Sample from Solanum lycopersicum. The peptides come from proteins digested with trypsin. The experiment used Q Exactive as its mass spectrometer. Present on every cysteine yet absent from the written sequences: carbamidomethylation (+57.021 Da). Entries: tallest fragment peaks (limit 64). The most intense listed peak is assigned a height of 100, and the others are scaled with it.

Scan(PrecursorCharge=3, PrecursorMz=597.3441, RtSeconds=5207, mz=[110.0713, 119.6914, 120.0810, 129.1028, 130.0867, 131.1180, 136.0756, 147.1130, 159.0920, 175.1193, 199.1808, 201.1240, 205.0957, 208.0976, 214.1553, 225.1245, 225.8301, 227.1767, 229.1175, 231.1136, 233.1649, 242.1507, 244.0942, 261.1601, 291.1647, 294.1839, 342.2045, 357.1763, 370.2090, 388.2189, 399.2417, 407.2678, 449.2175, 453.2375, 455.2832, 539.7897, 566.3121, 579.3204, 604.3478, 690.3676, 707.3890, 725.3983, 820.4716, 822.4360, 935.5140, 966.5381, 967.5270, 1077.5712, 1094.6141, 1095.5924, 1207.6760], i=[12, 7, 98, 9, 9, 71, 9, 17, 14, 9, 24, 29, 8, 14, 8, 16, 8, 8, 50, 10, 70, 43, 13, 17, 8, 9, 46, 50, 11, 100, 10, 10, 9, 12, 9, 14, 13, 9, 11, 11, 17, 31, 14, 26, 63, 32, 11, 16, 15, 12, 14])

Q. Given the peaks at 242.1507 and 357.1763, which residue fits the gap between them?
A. Observed difference: 115.0256. Matching residue: aspartate (D). Residue mass: 115.0269.

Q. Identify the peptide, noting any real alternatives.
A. LQDLLIQLQSHLPGSK
Estimated confidence: 0.99

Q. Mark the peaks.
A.
110.07 → immonium H
129.10 → y1-H2O
130.09 → y1-NH3
147.11 → y1
214.16 → a2
225.12 → b2-NH3
242.15 → b2
291.16 → y3
342.20 → int DLL
357.18 → b3
370.21 → y4-H2O
388.22 → y4
453.24 → b4-NH3
566.31 → b5-NH3
604.35 → y11++
707.39 → y7-H2O
725.40 → y7
966.54 → y9
1077.57 → y10-NH3
1094.61 → y10
1207.68 → y11